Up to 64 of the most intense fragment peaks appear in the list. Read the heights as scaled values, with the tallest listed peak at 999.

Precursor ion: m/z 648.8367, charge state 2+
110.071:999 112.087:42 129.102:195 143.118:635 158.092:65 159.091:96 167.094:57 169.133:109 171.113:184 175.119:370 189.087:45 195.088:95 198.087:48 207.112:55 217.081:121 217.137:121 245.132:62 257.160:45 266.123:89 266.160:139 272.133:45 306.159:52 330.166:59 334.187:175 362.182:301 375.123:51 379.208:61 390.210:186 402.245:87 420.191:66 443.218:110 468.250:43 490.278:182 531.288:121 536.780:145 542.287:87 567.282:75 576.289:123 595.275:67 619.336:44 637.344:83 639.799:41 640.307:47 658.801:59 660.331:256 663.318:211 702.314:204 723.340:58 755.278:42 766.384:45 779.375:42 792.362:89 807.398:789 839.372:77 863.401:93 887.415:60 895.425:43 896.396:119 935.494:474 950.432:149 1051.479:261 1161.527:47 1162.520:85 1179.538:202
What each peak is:
110.071 Imm-H
112.087 Imm-R-NH3
158.092 y1-NH3
175.119 y1
207.112 b2-H2O
266.160 internal-HK
272.133 y2-NH3
334.187 a3
362.182 b3
402.245 y3
468.250 y7++
490.278 b4
531.288 y4
536.780 y8++
619.336 b5-H2O
637.344 b5
660.331 y5
766.384 b6
807.398 y6
895.425 b7
935.494 y7
Best candidate: (-17.03)-QIHKFEELNR, probability 0.99
Modified residues: cyclisation to pyroglutamate on the N-terminus; Molecular formula: C58H89N17O17; Precursor error: -2.6 ppm; Bonds covered: 7 of 9; Protein: Eukaryotic translation initiation factor 3 subunit L (Eif3l, Q8QZY1); Location: 546-555; Neutral mass: 1295.659 Da; Residues whose order the peaks leave open: Q1-I2, L8-N9

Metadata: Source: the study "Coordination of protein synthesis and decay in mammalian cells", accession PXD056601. Material from Mus musculus was analysed. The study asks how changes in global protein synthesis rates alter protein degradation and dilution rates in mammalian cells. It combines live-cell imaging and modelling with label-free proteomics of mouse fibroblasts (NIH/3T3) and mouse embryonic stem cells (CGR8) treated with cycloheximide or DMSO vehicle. The peptides result from digestion with trypsin. Acquisition: HCD on Orbitrap Exploris 480.